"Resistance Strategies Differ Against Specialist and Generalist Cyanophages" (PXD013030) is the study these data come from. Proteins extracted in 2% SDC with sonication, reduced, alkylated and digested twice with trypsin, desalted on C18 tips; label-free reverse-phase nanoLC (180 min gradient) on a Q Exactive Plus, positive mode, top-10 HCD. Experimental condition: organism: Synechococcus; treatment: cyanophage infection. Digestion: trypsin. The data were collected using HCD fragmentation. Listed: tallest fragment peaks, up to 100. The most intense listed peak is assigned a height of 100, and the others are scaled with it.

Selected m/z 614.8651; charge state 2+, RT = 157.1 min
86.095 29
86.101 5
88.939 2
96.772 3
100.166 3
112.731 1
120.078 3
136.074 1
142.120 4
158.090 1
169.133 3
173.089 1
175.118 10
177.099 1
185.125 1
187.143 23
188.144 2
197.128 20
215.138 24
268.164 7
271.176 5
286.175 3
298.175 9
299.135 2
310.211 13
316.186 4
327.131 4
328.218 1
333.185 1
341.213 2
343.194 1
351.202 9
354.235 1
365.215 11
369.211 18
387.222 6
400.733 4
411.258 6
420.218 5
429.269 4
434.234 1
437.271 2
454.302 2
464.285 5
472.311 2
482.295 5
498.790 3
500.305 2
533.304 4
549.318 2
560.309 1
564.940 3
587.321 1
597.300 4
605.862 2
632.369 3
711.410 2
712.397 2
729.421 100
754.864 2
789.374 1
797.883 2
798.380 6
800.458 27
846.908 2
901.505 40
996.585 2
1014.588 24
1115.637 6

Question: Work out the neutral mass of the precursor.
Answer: Using (m/z − 1.00728) × 2, the mass is 1227.716 Da.

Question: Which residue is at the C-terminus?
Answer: That is arginine (R).

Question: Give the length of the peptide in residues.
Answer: 12 residues.

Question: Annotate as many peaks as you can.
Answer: 86.095 -> immonium L/I, 158.090 -> y(1)-NH3, 173.089 -> int. TA, 175.118 -> y(1), 187.143 -> a(2), 197.128 -> b(2)-H2O, 215.138 -> b(2), 268.164 -> int. APV, 286.175 -> int. LTA, 298.175 -> int. TLT-H2O, 310.211 -> b(3)-H2O, 316.186 -> int. TLT, 328.218 -> b(3), 333.185 -> y(3), 365.215 -> y(7)^2, 369.211 -> int. TAPV, 387.222 -> int. TLTA, 400.733 -> y(8)^2, 411.258 -> b(4)-H2O, 420.218 -> y(4), 429.269 -> b(4), 472.311 -> a(5), 482.295 -> b(5)-H2O, 498.790 -> y(10)-H2O^2, 500.305 -> b(5), 533.304 -> y(5), 549.318 -> y(11)-H2O^2, 605.862 -> parent-H2O^2, 632.369 -> y(6), 711.410 -> y(7)-H2O, 712.397 -> y(7)-NH3, 729.421 -> y(7), 800.458 -> y(8), 901.505 -> y(9), 996.585 -> y(10)-H2O, 1014.588 -> y(10), 1115.637 -> y(11)

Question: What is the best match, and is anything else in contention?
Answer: ITLTAPVLSSAR
Conf.: confident, 99%